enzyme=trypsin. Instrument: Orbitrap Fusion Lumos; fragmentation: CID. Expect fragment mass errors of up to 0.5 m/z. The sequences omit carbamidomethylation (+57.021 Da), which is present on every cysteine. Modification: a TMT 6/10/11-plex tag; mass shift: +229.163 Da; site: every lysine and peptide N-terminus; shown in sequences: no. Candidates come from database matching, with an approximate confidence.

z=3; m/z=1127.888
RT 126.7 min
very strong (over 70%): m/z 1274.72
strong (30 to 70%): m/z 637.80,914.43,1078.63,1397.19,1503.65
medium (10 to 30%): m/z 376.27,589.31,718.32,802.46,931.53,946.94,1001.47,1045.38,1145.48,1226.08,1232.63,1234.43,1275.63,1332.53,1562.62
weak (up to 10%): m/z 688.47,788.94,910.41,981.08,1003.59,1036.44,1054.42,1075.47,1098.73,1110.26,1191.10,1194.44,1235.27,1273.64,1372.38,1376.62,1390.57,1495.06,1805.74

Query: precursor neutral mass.
3380.642 Da, found by subtracting 1.00728 from the m/z and multiplying the difference by 3.

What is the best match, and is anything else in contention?
#1 TEEEPVSGSSGSWDQSSQPVFENVNVK (99%)

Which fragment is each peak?
* 1274.72 = y9
* 1503.65 = b26++
* 1397.19 = y24++ or b24++
* 914.43 = b6
* 1078.63 = y7
* 637.80 = y9++
* 718.32 = b4
* 589.31 = b3 or y3
* 802.46 = y5
* 931.53 = y6
* 1234.43 = y21++
* 1562.62 = b13
* 1332.53 = y23++
* 1001.47 = b7
* 1145.48 = b9
* 946.94 = b16++
* 376.27 = y1
* 1045.38 = b18-H2O++
* 1275.63 = y9 13C
* 1232.63 = b10
* 1003.59 = y15++
* 1376.62 = b12
* 910.41 = y14++
* 1805.74 = b15
* 788.94 = y12++
* 1191.10 = y20++
* 1054.42 = b18++
* 688.47 = y4
* 1110.26 = y18-H2O++
* 1075.47 = y17++

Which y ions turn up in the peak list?
y1, y4, y5, y6, y7, y9, y12, y14, y15, y17, y20, y21 and y23.

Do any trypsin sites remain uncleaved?
Missed cleavages: none.